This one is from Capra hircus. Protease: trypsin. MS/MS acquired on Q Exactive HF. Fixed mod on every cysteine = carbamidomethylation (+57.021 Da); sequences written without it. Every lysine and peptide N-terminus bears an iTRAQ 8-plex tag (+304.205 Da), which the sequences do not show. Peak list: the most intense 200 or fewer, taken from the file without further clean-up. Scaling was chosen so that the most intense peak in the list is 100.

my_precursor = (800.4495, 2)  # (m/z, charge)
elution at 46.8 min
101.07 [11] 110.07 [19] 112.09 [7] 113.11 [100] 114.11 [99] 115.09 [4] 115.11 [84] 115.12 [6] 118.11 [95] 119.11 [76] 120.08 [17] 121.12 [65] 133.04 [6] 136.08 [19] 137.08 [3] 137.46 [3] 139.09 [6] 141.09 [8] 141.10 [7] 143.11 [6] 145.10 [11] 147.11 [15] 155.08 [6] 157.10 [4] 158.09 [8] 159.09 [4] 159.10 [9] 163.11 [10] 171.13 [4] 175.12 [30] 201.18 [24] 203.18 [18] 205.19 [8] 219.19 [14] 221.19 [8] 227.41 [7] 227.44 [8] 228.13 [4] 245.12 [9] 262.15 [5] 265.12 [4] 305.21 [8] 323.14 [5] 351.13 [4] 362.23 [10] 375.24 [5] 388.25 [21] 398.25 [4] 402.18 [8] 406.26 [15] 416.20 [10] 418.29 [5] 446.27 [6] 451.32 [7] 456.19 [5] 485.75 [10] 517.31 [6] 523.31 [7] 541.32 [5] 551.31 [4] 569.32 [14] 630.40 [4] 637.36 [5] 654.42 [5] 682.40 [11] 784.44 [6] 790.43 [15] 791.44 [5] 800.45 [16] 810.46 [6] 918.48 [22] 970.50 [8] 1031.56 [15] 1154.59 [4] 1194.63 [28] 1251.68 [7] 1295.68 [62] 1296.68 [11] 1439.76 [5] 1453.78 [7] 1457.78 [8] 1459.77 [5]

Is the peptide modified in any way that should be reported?
No modification to report.

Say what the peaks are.
y1 +R at 175.12, y2 +S at 262.15, y3 +I at 375.24, y4 +A at 446.27, y5 +A at 517.31, y6 +I at 630.40, y7 +C at 790.43, y8 +Q at 918.48, y9 +I at 1031.56, y10 +Y at 1194.63, b1 +T at 406.26, b2 +Y at 569.32, b3 +I at 682.40, b4 +Q at 810.46, b5 +C at 970.50, y1-NH3 at 158.09, y2-NH3 at 245.12, b2-H2O at 551.31, a2 at 541.32, a3 at 654.42, precursor^2 at 800.45, int IQC at 402.18, int CIAA at 416.20, imm(Q) at 101.07, imm(R-NH3) at 112.09, imm(C(cam)) at 133.04, imm(Y) at 136.08, reporter at 113.11, reporter at 114.11, reporter at 115.11, reporter at 115.12, reporter at 118.11, reporter at 119.11, reporter at 121.12, imm(Y) isotope at 137.08, y7 isotope at 791.44

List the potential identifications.
1. TYIQCIAAISR 0.90

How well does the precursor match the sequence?
The calculated m/z equals 800.4451; accordingly, the error equals +5.5 ppm.

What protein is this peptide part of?
TATA-binding protein interacting (TIP20) domain-containing protein (A0A8C2NHA8), residues 233 to 243 (other genes whose proteins hold it: 5).

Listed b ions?
b1, b2, b3, b4 and b5.

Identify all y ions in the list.
y1, y2, y3, y4, y5, y6, y7, y8, y9 and y10.